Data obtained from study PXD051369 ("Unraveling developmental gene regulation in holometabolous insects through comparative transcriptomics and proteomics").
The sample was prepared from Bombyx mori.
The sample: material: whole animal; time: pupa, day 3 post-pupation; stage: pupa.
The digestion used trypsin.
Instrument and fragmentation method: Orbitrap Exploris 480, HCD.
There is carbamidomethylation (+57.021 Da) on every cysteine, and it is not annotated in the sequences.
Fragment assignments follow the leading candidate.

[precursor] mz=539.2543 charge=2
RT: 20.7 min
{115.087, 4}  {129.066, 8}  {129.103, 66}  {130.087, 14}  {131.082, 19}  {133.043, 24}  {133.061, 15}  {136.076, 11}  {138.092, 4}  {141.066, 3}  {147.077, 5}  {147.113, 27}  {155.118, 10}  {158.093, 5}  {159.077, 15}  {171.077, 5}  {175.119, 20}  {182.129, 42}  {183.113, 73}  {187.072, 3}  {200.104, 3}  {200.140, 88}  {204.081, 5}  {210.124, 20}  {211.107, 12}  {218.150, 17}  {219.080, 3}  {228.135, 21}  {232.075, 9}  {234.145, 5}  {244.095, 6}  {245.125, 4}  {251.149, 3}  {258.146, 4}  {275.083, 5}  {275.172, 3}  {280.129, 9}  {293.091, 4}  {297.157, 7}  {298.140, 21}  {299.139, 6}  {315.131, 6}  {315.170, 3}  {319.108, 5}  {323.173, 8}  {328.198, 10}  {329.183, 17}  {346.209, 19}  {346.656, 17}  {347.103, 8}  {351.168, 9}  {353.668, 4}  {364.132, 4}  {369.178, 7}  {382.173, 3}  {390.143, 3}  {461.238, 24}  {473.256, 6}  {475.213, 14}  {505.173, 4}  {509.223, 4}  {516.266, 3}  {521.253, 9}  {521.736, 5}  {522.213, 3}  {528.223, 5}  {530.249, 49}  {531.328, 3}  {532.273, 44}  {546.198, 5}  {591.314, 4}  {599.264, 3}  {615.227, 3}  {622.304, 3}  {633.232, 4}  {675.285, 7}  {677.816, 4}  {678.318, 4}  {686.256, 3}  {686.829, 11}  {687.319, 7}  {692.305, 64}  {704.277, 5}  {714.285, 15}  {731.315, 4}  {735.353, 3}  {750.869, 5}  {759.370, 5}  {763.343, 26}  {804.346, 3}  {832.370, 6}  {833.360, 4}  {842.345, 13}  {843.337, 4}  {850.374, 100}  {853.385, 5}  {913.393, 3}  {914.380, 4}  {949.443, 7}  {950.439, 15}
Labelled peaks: 147.113 = y1 +K | 218.150 = y2 +A | 346.209 = y3 +Q | 461.238 = y4 +D | 532.273 = y5 +A | 692.305 = y6 +C | 346.656 = y6^2 | 763.343 = y7 +A | 382.173 = y7^2 | 850.374 = y8 +S | 949.443 = y9 +V | 228.135 = b2 +QV | 315.170 = b3 +S | 129.103 = y1-18 | 130.087 = y1-17 | 328.198 = y3-18 | 329.183 = y3-17 | 675.285 = y6-17 | 832.370 = y8-18 | 210.124 = b2-18 | 211.107 = b2-17 | 297.157 = b3-18 | 298.140 = b3-17 | 369.178 = b4-17 | 528.223 = b5-18 | 599.264 = b6-18 | 714.285 = b7-18 | 842.345 = b8-18 | 843.337 = b8-17 | 913.393 = b9-18 | 200.140 = a2 | 530.249 = precursor-18^2 | 131.082 = internal SA-28 | 141.066 = internal SA-18 | 159.077 = internal SA | 187.072 = internal AD | 200.104 = internal QA | 204.081 = internal AC-28 | 232.075 = internal AC | 244.095 = internal DQ | 258.146 = internal VSA | 315.131 = internal ADQ | 319.108 = internal SAC | 347.103 = internal CAD | 390.143 = internal SACA | 133.043 = C(cam) immonium
Best candidate: QVSACADQAK (secure)
Modifications: only the fixed ones; Share of listed intensity explained: 67%; Backbone bonds with an ion: 9 of 9; Precursor neutral mass: 1076.494 Da; Stretches of unproven order: none